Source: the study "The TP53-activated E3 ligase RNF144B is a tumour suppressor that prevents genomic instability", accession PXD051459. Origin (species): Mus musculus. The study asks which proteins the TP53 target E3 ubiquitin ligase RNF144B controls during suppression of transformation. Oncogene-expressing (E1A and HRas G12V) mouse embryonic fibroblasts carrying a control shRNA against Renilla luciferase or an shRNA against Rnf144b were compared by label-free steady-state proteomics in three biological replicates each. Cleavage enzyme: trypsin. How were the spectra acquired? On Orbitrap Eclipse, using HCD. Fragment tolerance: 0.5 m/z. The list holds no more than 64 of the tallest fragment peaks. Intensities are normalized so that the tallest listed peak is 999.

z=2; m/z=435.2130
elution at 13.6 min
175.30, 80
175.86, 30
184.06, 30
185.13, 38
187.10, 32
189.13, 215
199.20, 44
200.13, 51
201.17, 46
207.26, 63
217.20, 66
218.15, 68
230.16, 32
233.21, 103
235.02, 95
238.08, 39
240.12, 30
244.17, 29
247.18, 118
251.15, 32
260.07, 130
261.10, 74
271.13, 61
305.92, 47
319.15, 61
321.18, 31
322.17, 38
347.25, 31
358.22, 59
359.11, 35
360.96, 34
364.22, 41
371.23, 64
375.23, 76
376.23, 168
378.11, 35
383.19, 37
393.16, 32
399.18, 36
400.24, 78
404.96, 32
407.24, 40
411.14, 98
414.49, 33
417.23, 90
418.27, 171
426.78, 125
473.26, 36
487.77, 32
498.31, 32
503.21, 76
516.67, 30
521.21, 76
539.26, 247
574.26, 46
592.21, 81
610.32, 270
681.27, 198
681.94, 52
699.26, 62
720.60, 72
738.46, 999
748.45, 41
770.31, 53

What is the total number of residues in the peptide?
A total of 9 residues.

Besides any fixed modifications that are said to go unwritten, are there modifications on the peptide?
The answer is no.

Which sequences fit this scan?
MGAAYGTAK
Match probability: 0.99

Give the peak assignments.
  189.13 b2
  200.13 y2-H2O
  218.15 y2
  260.07 b3
  319.15 y3
  358.22 y4-H2O
  376.23 y4
  539.26 y5
  592.21 y6-H2O
  610.32 y6
  681.27 y7
  738.46 y8

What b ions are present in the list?
b2 and b3.

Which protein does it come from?
V-type proton ATPase 16 kDa proteolipid subunit c (Atp6v0c, P63082), residues 28 to 36; it is shared, with other genes numbering 1.

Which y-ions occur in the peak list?
y2, y3, y4, y5, y6, y7 and y8.